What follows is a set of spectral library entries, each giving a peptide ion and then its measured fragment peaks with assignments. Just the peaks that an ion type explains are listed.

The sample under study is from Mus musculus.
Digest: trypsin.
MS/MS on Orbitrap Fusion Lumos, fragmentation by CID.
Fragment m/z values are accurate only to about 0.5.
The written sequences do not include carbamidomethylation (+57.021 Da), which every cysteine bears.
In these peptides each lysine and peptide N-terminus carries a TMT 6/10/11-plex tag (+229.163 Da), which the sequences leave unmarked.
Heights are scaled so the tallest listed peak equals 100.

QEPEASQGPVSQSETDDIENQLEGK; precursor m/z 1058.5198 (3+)
433.3	40	y2
487.4	23	b2
562.4	36	y3
675.5	37	y4
713.5	22	b4
784.5	38	b5
833.5	32	b14-H2O^2
871.6	22	b6
917.6	68	y6
918.6	20	y6 isotope
952.7	26	y15-H2O^2
961.7	69	y15^2
999.6	77	b7
1000.6	26	b7 isotope
1028.7	34	y7-H2O or a8
1046.7	43	y7
1088.4	47	y18^2
1195.8	30	y20^2
1250.3	69	b21^2
1252.7	100	b10
1253.7	29	b10 isotope
1306.6	43	b22^2
1371.5	40	b23^2
1467.8	31	b12
1490.8	21	y11
Assignment confidence: 99%